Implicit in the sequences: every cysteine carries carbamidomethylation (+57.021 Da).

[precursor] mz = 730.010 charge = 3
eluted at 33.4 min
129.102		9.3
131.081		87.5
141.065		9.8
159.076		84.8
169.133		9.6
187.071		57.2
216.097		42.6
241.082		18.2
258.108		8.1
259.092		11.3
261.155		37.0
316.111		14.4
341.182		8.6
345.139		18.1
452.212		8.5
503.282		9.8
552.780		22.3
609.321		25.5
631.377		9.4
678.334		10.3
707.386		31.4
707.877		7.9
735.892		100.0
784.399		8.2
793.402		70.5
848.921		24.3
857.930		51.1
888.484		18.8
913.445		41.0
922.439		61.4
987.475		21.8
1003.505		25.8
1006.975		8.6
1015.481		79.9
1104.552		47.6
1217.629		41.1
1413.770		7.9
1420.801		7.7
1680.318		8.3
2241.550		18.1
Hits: {"SAGEEEDGPVLTDEQKSRIQ": 0.90}
Modifications: none; Calculated mass: 2187.0291 Da; Share of listed intensity explained: 88%; Bond coverage: 13 of 19; From protein: ADP-ribosylation factor-like protein 6-interacting protein 4 (ARL6IP4, Q66PJ3); Location: 148-167; Taxon: Homo sapiens; Precursor neutral mass: 2187.008 Da; Stretches of unproven order: S1-A2, P9-V10, E14-Q15, S17-Q20
Fragment annotation:
y4: 503.282
y5 +K: 631.377
y7 +EQ: 888.484
y8 +D: 1003.505
y9 +T: 1104.552
y9++: 552.780
y10 +L: 1217.629
y10++: 609.321
y12 +PV: 1413.770
y12++: 707.386
y13++ +G: 735.892
y14++ +D: 793.402
y15++ +E: 857.930
y16++ +E: 922.439
y18++ +GE: 1015.481
b2 +SA: 159.076
b3 +G: 216.097
b4 +E: 345.139
y14-H2O++: 784.399
y15-H2O++: 848.921
y16-H2O++: 913.445
y18-NH3++: 1006.975
b2-H2O: 141.065
a2: 131.081
int GE: 187.071
int EE-H2O: 241.082
int EQ: 258.108
int EE: 259.092
int GEE: 316.111

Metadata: Sampled organism(s): Homo sapiens. Fragmentation used: HCD.